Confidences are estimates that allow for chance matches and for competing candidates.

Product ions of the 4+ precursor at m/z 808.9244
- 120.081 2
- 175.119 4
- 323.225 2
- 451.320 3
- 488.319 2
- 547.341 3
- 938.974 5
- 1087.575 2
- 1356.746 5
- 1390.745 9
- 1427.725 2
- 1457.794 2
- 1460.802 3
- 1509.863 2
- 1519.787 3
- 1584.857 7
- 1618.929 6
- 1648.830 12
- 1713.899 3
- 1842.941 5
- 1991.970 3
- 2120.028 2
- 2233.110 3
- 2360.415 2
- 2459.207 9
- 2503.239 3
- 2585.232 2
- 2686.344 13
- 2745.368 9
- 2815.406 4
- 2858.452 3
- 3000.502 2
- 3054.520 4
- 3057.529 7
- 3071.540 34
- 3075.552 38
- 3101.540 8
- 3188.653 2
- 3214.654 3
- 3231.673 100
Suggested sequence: (+304.21)-LEARPELQDLDEEFRENNIEIVTR [99%]
Molecular formula: C133[13C]7H227N37[15N]2O48; Precursor mass error: -0.3 ppm; Share of listed intensity explained: 33%; Cleavages seen: 15 of 23; Taxon: Rattus norvegicus; Neutral mass: 3231.668 Da; Order taken from the database: A3-R4, P5-E6, L10-D11, F14-R15, E16-N18, I19-E20, V22-T23
Explained peaks:
  120.081 imm F
  175.119 y1
  488.319 y4
  547.341 b2
  938.974 y15^2
  1087.575 y9
  1356.746 b9
  1390.745 y11
  1519.787 y12
  1584.857 b11
  1648.830 y13
  1713.899 b12
  1842.941 b13
  1991.970 y16
  2120.028 y17
  2233.110 y18
  2459.207 y20
  2503.239 b18
  2686.344 y22
  2745.368 b20
  2815.406 y23
  2858.452 b21

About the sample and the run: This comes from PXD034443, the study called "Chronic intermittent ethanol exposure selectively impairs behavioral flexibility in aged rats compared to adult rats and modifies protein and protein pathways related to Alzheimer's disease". Organism(s): Rattus norvegicus. For digestion, trypsin was used. The mass spectrometer used for acquisition was Q Exactive HF.